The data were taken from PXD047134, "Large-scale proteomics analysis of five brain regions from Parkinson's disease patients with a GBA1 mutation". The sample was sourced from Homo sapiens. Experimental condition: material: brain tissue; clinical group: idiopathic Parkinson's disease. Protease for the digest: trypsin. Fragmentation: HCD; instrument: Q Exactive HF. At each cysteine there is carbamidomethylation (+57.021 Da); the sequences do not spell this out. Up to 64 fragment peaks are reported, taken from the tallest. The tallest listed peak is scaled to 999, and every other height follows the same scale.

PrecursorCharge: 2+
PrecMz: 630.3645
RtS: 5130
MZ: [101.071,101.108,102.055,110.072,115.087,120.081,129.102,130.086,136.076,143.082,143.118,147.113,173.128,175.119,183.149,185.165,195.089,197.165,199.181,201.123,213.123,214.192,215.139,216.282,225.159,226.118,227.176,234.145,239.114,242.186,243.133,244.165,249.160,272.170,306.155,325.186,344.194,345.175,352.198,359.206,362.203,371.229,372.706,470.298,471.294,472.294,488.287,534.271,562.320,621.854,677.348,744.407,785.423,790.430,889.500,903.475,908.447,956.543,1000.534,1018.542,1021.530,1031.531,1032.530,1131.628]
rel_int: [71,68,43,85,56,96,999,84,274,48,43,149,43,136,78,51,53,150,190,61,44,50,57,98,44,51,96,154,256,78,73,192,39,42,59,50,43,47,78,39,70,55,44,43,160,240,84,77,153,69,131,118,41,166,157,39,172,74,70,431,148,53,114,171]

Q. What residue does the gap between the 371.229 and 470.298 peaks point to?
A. The observed gap, 99.069, agrees with the residue mass of valine (V), 99.068.

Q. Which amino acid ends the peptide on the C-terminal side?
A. It is lysine (K).

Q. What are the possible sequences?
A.
#1 KIEVLDSLQSK: 99%

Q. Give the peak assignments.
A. 101.071 immonium Q | 101.108 a1 | 102.055 immonium E | 129.102 y1-H2O | 130.086 y1-NH3 | 147.113 y1 | 214.192 a2 | 225.159 b2-NH3 | 234.145 y2 | 242.186 b2 | 344.194 y3-H2O | 345.175 y3-NH3 | 362.203 y3 | 371.229 b3 | 470.298 b4 | 562.320 y5 | 621.854 p-NH3^2 | 677.348 y6 | 790.430 y7 | 889.500 y8 | 1000.534 y9-H2O | 1018.542 y9 | 1131.628 y10

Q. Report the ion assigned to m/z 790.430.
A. The peak at m/z 790.430 comes from y7, that is, the last 7 residues (LDSLQSK), charge 1+.

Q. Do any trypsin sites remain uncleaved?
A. 1, namely after K1.

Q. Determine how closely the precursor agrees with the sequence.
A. A theoretical m/z of 630.3639 puts the error at +0.9 ppm.

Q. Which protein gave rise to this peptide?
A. Mitofusin-2 (MFN2, O95140), residues 720 to 730.